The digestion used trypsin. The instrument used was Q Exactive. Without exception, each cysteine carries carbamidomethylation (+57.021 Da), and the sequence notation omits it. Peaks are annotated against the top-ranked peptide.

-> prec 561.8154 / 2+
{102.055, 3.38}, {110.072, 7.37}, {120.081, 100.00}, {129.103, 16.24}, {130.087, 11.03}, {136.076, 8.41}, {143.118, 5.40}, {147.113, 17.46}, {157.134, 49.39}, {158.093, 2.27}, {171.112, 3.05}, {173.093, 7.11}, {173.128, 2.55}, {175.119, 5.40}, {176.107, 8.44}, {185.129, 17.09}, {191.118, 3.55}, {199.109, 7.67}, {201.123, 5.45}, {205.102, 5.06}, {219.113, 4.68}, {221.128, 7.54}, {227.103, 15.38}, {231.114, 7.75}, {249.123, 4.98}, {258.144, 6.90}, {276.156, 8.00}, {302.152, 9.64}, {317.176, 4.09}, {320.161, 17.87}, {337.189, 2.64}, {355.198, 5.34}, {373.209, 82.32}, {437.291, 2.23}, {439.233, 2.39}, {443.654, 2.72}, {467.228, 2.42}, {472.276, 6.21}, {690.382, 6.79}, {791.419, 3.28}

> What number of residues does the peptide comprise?
Its length is 10 residues.

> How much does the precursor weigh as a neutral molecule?
1121.616 Da, the result of (m/z minus 1.00728) times 2.

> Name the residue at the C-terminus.
The residue is lysine (K).

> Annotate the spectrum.
147.113: y1 +K
276.156: y2 +E
373.209: y3 +P
472.276: y4 +V
690.382: y6 +AF
185.129: b2 +AL
129.103: y1-H2O
130.087: y1-NH3
258.144: y2-H2O
355.198: y3-H2O
157.134: a2
173.093: TA internal
191.118: AF-CO internal
199.109: PE-CO internal
219.113: AF internal
221.128: FT-CO internal
227.103: PE internal
231.114: FT-H2O internal
249.123: FT internal
302.152: FTA-H2O internal
320.161: FTA internal
467.228: FTAF internal
102.055: immonium E
120.081: immonium F

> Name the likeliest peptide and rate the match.
ALFTAFVPEK, near certain, 99%

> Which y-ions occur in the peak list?
y1, y2, y3, y4 and y6.